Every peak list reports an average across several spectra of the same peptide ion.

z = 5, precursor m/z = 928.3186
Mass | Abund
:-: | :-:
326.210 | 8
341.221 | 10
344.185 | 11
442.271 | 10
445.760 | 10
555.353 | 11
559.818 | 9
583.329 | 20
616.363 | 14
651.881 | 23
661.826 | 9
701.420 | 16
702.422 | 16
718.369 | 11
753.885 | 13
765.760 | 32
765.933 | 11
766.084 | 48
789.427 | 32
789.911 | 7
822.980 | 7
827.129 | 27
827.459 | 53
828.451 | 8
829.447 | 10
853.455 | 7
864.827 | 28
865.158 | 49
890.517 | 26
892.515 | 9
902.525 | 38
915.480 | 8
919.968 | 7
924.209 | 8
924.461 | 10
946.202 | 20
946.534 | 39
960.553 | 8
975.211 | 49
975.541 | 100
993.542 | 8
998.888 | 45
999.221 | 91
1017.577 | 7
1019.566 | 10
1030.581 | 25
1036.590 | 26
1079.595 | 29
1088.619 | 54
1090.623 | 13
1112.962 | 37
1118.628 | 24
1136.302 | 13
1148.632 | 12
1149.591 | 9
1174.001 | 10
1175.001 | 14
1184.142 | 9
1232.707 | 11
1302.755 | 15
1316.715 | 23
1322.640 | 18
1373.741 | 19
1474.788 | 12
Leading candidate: AVGITLFGPYVLAVELASMLLLAGLVVAFHVGREERAGEVLSNR
Conf.: 0.90
Modified residues: none; Chemical formula: C212H346N56O58S; Theoretical neutral mass: 4636.5567 Da; Matched intensity: 61%; Protein match: NADH-quinone oxidoreductase subunit J (nuoJ, P0AFE0); Position in protein: 128-171; Residues the ladder does not order: A1-I4, G8-Y10, G24-R44
What each peak is:
765.760: y21^3+
789.427: y22^3+
827.129: y23^3+
864.827: y24^3+
902.525: y25^3+
946.202: y26^3+
975.211: y27^3+
998.888: y28^3+
1036.590: y29^3+
1079.595: y30^3+
1136.302: y32^3+
1174.001: y33^3+
341.221: b4
442.271: b5
555.353: b6
702.422: b7
1019.566: b10
1118.628: b11
1302.755: b13
919.968: y16-NH3^2+
766.084: y21^3+ isotope
827.459: y23^3+ isotope
865.158: y24^3+ isotope
946.534: y26^3+ isotope
975.541: y27^3+ isotope
999.221: y28^3+ isotope

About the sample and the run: Source organism: Escherichia coli. The technique used to fragment the peptides was HCD.